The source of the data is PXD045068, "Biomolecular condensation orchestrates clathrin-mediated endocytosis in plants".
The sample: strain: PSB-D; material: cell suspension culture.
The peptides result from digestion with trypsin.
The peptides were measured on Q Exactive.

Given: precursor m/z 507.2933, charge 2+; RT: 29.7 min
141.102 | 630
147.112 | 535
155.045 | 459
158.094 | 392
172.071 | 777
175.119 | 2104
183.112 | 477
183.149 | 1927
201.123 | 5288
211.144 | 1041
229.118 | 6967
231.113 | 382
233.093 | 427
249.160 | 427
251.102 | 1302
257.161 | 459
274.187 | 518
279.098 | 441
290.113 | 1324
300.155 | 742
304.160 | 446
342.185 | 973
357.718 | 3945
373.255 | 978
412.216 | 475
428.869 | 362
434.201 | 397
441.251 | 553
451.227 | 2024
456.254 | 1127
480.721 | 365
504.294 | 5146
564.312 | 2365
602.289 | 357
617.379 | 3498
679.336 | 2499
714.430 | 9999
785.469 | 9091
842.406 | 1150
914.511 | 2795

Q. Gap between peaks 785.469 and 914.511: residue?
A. A gap of 129.042 fits glutamate (E), residue mass 129.043.

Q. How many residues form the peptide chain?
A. A total of 9 residues.

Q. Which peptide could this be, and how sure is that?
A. VEAPIMVVR
Confidence: 0.99

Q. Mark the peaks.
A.
158.094 y1-NH3
175.119 y1
183.149 int PI-CO
201.123 a2
211.144 int PI
229.118 b2
257.161 y2-NH3
274.187 y2
300.155 b3
342.185 int PIM
357.718 y6^2+
373.255 y3
441.251 int PIMV
504.294 y4
617.379 y5
714.430 y6
785.469 y7
914.511 y8
Probable second peptide in the scan: GNYDIFER, charge 2, m/z 507.24; its peaks: b2 172.071, y2 304.160, y3 451.227, y4 564.312, y5 679.336, y6 842.406